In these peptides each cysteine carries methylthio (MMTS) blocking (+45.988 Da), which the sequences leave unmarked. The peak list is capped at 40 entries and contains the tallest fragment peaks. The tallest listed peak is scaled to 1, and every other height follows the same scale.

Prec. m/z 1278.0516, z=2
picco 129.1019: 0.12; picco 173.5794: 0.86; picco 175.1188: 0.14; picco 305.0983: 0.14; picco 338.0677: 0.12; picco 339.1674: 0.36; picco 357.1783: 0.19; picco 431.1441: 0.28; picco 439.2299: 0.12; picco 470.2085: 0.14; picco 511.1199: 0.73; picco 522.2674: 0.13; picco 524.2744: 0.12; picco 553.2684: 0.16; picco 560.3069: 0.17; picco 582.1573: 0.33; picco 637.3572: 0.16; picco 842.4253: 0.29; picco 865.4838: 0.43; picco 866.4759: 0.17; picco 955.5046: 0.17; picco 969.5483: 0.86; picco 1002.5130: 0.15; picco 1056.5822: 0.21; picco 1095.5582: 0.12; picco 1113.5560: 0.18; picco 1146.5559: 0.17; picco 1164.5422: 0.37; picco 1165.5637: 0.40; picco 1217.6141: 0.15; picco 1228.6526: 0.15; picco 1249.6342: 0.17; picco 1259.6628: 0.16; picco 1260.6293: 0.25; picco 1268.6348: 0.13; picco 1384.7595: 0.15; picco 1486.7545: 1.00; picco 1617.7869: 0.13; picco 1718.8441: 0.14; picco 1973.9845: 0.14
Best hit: [+42.0106]-MMCGAPSATMPATAETQEVADQVK (highly likely)
Modified residues: acetylation on the N-terminus; Bond coverage: 9 of 23; Observed mass: 2554.089 Da; Stretches of unproven order: M1-M2, C3-G4, P6-A8, P11-T13, E15-V19, A20-K24
Annotation: {"129.1019": "y1-H2O", "305.0983": "b2", "338.0677": "MCG internal", "339.1674": "QEV-H2O internal", "357.1783": "QEV internal", "511.1199": "b4", "560.3069": "y5", "582.1573": "b5", "1146.5559": "y10", "1217.6141": "y11", "1486.7545": "y14", "1617.7869": "y15", "1718.8441": "y16", "1973.9845": "y19"}

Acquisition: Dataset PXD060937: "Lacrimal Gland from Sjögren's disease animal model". The sample was obtained from Mus musculus. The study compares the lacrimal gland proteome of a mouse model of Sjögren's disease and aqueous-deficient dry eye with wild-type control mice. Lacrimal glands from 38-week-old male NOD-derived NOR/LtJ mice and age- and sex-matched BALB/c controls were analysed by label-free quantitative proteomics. Conditions of this sample: material: lacrimal gland; strain: NOR/LtJ (NOD-derived); health: Sjögren's disease model (dry eye); time: 38 weeks of age; extract: urea lysate, S-Trap tryptic digest. Digestion of the proteins employed trypsin. Mass spectrometer Orbitrap Fusion ETD, fragmentation HCD.